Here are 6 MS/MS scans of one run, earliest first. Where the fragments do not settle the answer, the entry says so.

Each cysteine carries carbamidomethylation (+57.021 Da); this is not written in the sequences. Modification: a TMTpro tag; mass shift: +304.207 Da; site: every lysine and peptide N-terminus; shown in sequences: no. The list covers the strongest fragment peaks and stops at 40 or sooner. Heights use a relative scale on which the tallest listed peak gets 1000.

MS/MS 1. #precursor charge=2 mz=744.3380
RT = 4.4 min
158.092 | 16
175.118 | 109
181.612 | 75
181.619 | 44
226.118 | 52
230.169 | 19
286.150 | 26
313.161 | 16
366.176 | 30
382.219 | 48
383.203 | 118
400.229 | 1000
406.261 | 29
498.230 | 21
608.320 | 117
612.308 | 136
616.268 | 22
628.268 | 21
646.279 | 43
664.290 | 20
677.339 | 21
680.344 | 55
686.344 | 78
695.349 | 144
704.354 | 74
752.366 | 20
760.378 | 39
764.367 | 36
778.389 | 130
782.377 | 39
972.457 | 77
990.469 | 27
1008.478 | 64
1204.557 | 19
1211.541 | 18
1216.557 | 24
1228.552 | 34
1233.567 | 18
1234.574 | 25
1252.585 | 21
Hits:
1) TSDST[Phospho]PDPQR [0.95]
PTMs: phosphorylation on T5
Taxon: Homo sapiens
Precursor neutral mass: 1486.661 Da
Ions assigned:
400.229  y3
695.349  b4
612.308  y5
778.389  b5-H3PO4
383.203  y3-NH3
608.320  b3
175.118  y1
226.118  int. PQ
382.219  y3-H2O
782.377  y7-H3PO4
406.261  b1
990.469  b7-H3PO4
286.150  y2-NH3
677.339  b4-H2O
498.230  y4-NH3
158.092  y1-NH3

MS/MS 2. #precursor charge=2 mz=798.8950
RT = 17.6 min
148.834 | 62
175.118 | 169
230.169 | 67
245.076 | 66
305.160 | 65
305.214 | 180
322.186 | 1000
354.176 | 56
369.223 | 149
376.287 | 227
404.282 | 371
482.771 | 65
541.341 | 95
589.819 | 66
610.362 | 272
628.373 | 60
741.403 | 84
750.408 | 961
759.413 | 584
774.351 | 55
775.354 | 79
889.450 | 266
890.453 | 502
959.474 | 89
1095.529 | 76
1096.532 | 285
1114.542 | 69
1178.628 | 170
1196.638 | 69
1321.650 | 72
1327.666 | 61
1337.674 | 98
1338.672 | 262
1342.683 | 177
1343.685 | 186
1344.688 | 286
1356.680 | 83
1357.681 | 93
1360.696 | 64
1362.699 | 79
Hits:
1) VHS[Phospho]PQQVDFR [0.99]
PTMs: phosphorylation on S3
Taxon: Homo sapiens
Precursor neutral mass: 1595.775 Da
Ions assigned:
322.186  y2
404.282  b1
610.362  b3-H3PO4
889.450  y7
376.287  a1
305.214  cleaved tag
175.118  y1
541.341  b2
1095.529  y9-H3PO4
305.160  y2-NH3
354.176  int. PQQ

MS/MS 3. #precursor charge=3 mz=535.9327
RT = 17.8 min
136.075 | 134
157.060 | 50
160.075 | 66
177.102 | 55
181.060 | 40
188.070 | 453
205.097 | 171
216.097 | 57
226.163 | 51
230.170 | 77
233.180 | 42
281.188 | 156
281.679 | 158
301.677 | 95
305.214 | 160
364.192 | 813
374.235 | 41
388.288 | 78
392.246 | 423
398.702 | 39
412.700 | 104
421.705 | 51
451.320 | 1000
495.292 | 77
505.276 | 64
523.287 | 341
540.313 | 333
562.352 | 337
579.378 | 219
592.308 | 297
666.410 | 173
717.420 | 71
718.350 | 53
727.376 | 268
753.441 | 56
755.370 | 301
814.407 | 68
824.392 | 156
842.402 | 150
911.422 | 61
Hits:
1) SMS[Phospho]YSSQK [0.98]
PTMs: phosphorylation on S3
Taxon: Homo sapiens
Precursor neutral mass: 1604.776 Da
Ions assigned:
451.320  y1
392.246  b1
523.287  b2
562.352  y2-NH3
755.370  b4-H3PO4
592.308  b3-H3PO4
579.378  y2
666.410  y3
305.214  cleaved tag
281.679  y2-NH3++
842.402  b5-H3PO4
136.075  immonium Y
495.292  a2
505.276  b2-H2O
216.097  int. SQ
753.441  y4
226.163  y1++

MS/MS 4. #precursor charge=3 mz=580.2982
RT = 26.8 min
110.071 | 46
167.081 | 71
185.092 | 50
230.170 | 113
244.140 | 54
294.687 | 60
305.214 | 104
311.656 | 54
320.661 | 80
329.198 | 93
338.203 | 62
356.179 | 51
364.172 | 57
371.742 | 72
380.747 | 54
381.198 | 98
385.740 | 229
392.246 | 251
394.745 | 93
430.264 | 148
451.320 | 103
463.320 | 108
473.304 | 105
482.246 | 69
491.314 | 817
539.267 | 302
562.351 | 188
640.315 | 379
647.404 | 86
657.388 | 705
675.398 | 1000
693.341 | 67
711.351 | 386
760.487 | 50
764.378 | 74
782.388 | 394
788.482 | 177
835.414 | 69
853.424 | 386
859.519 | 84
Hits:
1) SVPSIAAATGTHS[Phospho]R [0.98]
PTMs: phosphorylation on S13
Taxon: Homo sapiens
Precursor neutral mass: 1737.873 Da
Ions assigned:
675.398  b4
491.314  b2
657.388  b4-H2O
782.388  y8-H3PO4
711.351  y7-H3PO4
853.424  y9-H3PO4
640.315  y6-H3PO4
539.267  y5-H3PO4
392.246  b1
788.482  b5
463.320  a2
473.304  b2-H2O
305.214  cleaved tag
381.198  y3-H3PO4
647.404  a4
859.519  b6
320.661  y6-H3PO4++
167.081  int. PS-H2O
482.246  y4-H3PO4
244.140  y2-H3PO4
356.179  y7-H3PO4++
185.092  int. PS
760.487  a5
110.071  immonium H

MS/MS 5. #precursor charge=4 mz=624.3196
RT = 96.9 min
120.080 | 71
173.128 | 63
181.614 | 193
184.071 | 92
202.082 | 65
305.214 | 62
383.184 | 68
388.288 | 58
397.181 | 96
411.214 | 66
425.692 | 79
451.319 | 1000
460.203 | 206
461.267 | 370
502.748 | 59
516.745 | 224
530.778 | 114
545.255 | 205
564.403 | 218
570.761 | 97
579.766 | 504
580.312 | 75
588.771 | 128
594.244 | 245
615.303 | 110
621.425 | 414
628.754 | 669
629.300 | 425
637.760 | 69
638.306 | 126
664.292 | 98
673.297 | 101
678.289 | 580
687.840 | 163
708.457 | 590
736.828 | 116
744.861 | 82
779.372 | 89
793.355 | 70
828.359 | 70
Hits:
1) SS[Phospho]PHGS[Phospho]LGSVVNSLSGLK [0.75]
2) S[Phospho]SPHGS[Phospho]LGSVVNSLSGLK [0.20]
The fragments leave the site open.
Taxon: Homo sapiens
Precursor neutral mass: 2493.249 Da
Ions assigned (best match):
451.319  y1
628.754  b9-H2O++
708.457  y4
678.289  b10-H2O++
621.425  y3
461.267  b2-H3PO4
594.244  b8++
516.745  b7-H3PO4++
564.403  y2
460.203  b6-H3PO4++
545.255  b8-H3PO4++
687.840  b11-H3PO4++
588.771  b9-H3PO4++
638.306  b10-H3PO4++
736.828  b11++
397.181  b4++
184.071  int. NS-H2O
744.861  b12-H3PO4++
425.692  b5++
828.359  b13-H2O++
793.355  b4
637.760  b9++
202.082  int. NS
305.214  cleaved tag

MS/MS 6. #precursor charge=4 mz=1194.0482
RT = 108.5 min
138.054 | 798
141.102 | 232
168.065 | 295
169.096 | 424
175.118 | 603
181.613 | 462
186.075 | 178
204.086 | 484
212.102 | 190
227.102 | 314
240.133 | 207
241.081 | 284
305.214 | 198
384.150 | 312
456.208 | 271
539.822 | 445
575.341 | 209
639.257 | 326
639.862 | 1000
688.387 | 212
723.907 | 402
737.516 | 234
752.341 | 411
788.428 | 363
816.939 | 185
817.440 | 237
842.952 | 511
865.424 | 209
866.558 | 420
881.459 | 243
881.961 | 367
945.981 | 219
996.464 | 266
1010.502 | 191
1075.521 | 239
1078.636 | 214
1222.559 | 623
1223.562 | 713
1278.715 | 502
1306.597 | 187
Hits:
1) KEPDAEPAEGEEEEAQPAATDAPNGDLT[Phospho]PEMILSMMDR [0.70]
2) KEPDAEPAEGEEEEAQPAAT[Phospho]DAPNGDLTPEMILSMMDR [0.15]
The fragments leave the site open.
Taxon: Homo sapiens
Precursor neutral mass: 4772.164 Da
Ions assigned (best match):
639.862  b6++
1223.562  y10 13C
1222.559  y10
175.118  y1
1278.715  b6
539.822  b4++
169.096  int. PA
866.558  b2
752.341  y6
723.907  b8++
881.961  b11++ 13C
788.428  b9++
639.257  y5
227.102  int. EP
384.150  int. PNGD
456.208  int. PAATD
996.464  y8
881.459  b11++
817.440  b10++ 13C
737.516  b1
141.102  int. PA-CO
945.981  b12++
1078.636  b4
688.387  b7++
575.341  b5++
865.424  y7
240.133  int. PAA
305.214  cleaved tag
1010.502  b13++
212.102  int. PN
816.939  b10++

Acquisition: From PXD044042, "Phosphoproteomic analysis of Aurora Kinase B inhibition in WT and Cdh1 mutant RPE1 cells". Organism of origin: Homo sapiens. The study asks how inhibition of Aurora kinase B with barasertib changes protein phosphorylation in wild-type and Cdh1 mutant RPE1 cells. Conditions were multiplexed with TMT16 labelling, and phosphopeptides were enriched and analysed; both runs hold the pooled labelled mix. Sample conditions: strain: RPE1; material: cells; tmt mix: wild type and Cdh1 mutant, barasertib and untreated. Proteins were cut into peptides with trypsin. Fragmentation was carried out by HCD, with Orbitrap Eclipse as the instrument.